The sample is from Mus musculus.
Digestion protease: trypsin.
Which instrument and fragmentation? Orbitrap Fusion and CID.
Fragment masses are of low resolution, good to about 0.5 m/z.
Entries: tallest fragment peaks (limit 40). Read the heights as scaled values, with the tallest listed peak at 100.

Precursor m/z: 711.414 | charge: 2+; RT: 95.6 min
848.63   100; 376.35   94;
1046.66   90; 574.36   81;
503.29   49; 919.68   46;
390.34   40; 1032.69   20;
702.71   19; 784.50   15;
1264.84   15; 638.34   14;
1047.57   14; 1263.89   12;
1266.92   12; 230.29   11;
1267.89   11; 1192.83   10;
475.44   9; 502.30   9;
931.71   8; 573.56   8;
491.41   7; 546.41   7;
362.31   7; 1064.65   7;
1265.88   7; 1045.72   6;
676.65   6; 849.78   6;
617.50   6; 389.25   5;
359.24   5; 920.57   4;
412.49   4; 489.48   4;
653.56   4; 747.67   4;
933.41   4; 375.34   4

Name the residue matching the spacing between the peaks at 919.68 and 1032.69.
The residue matching the gap of 113.01 is leucine or isoleucine (L/I), residue mass 113.08.

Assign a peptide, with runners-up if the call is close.
[TMT6plex]-C[Carbamidomethyl]IAPIFDK[TMT6plex]
Confidence in the match: 99%

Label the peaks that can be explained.
359.24,y1-NH3+
362.31,a1+
376.35,y1+
390.34,b1+
475.44,a2+
491.41,y2+
503.29,b2+
546.41,a3+
574.36,b3+
638.34,y3+
653.56,b4-H2O+
702.71,prec-H2O++
784.50,b5+
848.63,y5+
849.78,y5+ isotope
919.68,y6+
920.57,y6+ isotope
931.71,b6+
1032.69,y7+
1046.66,b7+
1047.57,b7+ isotope